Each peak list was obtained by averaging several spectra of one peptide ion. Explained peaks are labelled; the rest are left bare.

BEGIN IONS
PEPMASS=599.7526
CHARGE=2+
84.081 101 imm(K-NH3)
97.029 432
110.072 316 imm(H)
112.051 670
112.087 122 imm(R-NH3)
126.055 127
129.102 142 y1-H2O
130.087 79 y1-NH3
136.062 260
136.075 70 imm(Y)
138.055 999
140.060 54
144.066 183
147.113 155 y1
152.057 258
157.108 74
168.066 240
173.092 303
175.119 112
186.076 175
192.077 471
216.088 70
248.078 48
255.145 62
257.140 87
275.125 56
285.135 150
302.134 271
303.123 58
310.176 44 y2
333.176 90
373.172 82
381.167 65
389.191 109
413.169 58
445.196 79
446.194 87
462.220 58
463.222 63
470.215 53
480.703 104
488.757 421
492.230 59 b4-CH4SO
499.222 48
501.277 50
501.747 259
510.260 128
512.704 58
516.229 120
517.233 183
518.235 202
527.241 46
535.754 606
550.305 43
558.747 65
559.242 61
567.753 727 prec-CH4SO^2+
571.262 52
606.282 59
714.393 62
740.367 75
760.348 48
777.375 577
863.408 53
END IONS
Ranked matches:
* HRM[Oxidation]DEM[Oxidation]GYK - probable
Mods: oxidation on M3 and oxidation on M6 | Molecular formula: C48H75N15O17S2 | Backbone bonds with an ion: 2 of 8 | Source protein: 2-isopropylmalate synthase (leuA, P09151) | Location: 339-347

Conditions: Source species: Escherichia coli. The fragmentation method was HCD.